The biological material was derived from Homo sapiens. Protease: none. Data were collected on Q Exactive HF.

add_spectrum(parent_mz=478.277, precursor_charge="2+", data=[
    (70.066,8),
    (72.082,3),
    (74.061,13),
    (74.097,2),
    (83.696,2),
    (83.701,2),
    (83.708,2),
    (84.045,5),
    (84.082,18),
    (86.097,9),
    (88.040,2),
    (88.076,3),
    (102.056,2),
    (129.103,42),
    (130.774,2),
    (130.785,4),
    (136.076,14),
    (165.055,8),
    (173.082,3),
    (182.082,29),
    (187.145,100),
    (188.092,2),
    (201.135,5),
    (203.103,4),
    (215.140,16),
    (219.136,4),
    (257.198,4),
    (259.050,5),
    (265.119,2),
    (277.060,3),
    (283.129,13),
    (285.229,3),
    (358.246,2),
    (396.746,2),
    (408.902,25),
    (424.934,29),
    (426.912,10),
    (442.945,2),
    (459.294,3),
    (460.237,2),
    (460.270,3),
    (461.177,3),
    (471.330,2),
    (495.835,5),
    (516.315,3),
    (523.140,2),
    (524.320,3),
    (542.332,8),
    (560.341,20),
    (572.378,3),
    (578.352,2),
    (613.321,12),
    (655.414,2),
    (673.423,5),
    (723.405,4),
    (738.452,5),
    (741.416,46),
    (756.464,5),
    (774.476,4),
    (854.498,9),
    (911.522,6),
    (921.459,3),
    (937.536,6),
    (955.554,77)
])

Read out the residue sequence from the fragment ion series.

The precursor, m/z 478.277 with charge state 2+, has neutral mass 954.539 Da.

y ladder (C-terminus first), start = water + proton (19.018):
y1 182.082: +163.064 = Y
y2 283.129: +101.047 = T
y? 613.321: +330.192 = a gap that this step does not resolve
y? 741.416: +128.095 = K
y? 854.498: +113.082 = L/I
Whole peptide (MH+) minus the last y ion: 101.05 = T

The b-ion series, read from the N-terminus, with a start of 1.007 (one proton):
b2 215.140: +214.133 = a gap consistent with L/I + T
b4 471.330: +256.190 = a mass that would fit K + K
b5 572.378: +101.048 = T
b6 673.423: +101.045 = T
b7 774.476: +101.053 = T
Delta (MH+ - H2O - last b): 163.06 = Y

From b 471.330, y 613.321 and the neutral mass: 128.10 = K

Spectrum assigned to TLKKTTTY (calc. 954.539 Da). The mass differences alone cannot distinguish L from I.

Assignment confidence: 0.99
Interpreted peaks:
187.145,a2
955.554,precursor
741.416,y6
182.082,y1
84.082,K-NH3 immonium
215.140,b2
136.076,Y immonium
283.129,y2
74.061,a1
613.321,y5
86.097,L/I immonium
854.498,y7
756.464,b7-H2O
673.423,b6
257.198,int KK
203.103,int TT
723.405,y6-H2O
774.476,b7
459.294,int KKTT
572.378,b5
265.119,y2-H2O
358.246,int KKT
655.414,b6-H2O
471.330,b4